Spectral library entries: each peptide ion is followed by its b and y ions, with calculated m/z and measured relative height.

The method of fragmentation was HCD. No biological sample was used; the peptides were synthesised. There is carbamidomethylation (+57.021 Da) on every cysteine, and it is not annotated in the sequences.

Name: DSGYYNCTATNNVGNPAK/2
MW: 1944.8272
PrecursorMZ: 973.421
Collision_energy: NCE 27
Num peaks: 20
147.113 12 y1
260.088 16 b3
315.203 100 y3
423.151 43 b4
429.246 19 y4
486.267 69 y5
585.336 20 y6
586.214 21 b5
699.378 21 y7
700.257 9 b6
762.349 15 y14++
813.421 33 y8
860.288 13 b7
914.469 71 y9
985.506 66 y10
1086.554 72 y11
1246.584 62 y12
1360.627 82 y13
1460.575 8 b13
1523.691 49 y14

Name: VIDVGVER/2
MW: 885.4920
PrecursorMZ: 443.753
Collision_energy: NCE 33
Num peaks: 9
175.119 16 y1
213.160 10 b2
304.162 2 y2
328.187 10 b3
403.230 2 y3
460.251 25 y4
559.320 41 y5
674.347 100 y6
787.431 15 y7

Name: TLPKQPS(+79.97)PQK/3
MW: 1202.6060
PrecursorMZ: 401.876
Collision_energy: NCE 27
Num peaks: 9
147.113 17 y1
215.139 41 b2
318.641 2 y5++
372.224 27 y3
495.244 100 y8++
539.223 4 y4
636.275 37 y5
764.334 6 y6
892.429 9 y7

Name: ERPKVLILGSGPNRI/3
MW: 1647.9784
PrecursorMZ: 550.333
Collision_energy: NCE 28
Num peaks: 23
250.153 4 y4++
278.664 4 y5++
286.151 9 b2
322.180 4 y6++
362.229 15 b6++
407.233 9 y8++
418.771 41 b7++
463.775 2 y9++
475.313 24 b8++
499.299 15 y4
503.824 6 b9++
511.299 6 b4
547.340 4 b10++
556.320 20 y5
575.851 4 b11++
610.367 7 b5
624.377 4 b12++
643.352 22 y6
700.374 100 y7
723.451 17 b6
813.458 43 y8
836.535 19 b7
926.542 6 y9

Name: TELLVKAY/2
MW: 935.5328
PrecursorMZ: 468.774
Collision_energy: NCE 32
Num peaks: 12
182.081 13 y1
231.098 100 b2
253.118 5 y2
297.186 3 y5++
344.182 18 b3
381.213 51 y3
457.266 3 b4
480.282 26 y4
593.366 14 y5
706.450 16 y6
755.466 2 b7
835.492 1 y7

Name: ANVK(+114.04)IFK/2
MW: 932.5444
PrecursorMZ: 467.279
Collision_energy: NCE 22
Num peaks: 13
147.113 46 y1
186.087 100 b2
285.156 26 b3
294.181 54 y2
374.739 20 y5++
407.265 38 y3
431.761 40 y6++
527.294 14 b4
640.378 21 b5
649.403 79 y4
748.472 60 y5
787.446 20 b6
862.515 6 y6

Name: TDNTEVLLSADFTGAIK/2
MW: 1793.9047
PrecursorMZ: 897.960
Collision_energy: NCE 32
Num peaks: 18
147.113 24 y1
217.082 21 b2
260.197 18 y2
331.125 30 b3
388.255 25 y4
432.173 20 b4
489.303 33 y5
561.215 25 b5
636.372 32 y6
660.284 10 b6
751.398 30 y7
773.368 9 b7
822.436 27 y8
909.468 100 y9
1022.552 77 y10
1135.636 86 y11
1234.704 35 y12
1363.747 9 y13